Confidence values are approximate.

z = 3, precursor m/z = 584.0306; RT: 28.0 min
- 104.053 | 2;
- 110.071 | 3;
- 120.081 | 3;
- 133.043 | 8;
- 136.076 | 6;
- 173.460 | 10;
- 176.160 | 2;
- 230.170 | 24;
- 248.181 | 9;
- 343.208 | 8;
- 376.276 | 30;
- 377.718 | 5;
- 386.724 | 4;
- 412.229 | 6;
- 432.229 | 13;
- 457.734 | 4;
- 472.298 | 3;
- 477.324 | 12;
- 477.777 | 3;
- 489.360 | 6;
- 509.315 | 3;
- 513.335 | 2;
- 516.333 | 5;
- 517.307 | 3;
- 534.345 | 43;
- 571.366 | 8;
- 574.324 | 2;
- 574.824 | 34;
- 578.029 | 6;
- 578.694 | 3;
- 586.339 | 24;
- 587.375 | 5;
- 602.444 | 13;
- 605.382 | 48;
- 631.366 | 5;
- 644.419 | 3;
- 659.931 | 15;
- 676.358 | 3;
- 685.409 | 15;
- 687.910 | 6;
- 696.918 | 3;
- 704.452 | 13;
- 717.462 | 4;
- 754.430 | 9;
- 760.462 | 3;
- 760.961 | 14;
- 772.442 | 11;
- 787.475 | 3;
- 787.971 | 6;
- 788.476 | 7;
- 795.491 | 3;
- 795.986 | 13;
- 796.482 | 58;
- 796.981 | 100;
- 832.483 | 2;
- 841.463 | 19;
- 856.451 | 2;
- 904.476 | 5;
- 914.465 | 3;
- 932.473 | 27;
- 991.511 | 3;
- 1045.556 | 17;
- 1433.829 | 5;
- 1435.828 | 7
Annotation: y1 +K(tmt) = 376.28, y2 +I = 489.36, y3 +I = 602.44, y7++ = 659.93, b2 +(tmt)-SD = 432.23, b4 +ML = 676.36, b5++ +K(tmt) = 517.31, b6++ +D = 574.82, b7++ +I = 631.37, b8++ +I = 687.91, p-H2O+++ = 578.03, immonium M = 104.05, whole tag = 230.17
Possible identities:
1. (tmt)-SDMLK(tmt)DIIK(tmt) | secure, 99%
Modifications: a TMT 6/10/11-plex tag on the N-terminus, a TMT 6/10/11-plex tag on K5 and a TMT 6/10/11-plex tag on K9
Monoisotopic mass: 1749.0679 Da
Error: +1.2 ppm
Cleavages seen: 6 of 8
Source protein: Melanoma-associated antigen D2 (MAGED2, Q9UNF1)
Protein positions: 303-311
Protein's organism: Homo sapiens
Further peaks fit a co-eluting peptide: (tmt)-LGGEVSC(cam)LVAGTK(tmt)/3 at m/z 583.67, with y2 = 477.32, y3 = 534.35, b4 = 586.34, y4 = 605.38, b5 = 685.41, y5 = 704.45, b6 = 772.44, b7 = 932.47, b8 = 1045.56

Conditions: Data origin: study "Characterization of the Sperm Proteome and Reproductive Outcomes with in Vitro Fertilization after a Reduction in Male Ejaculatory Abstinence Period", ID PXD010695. Species sampled: Homo sapiens. Recorded for this sample: material: sperm from semen; clinical group: normal. Cleavage enzyme: trypsin. Spectra were recorded on Orbitrap Fusion using HCD fragmentation.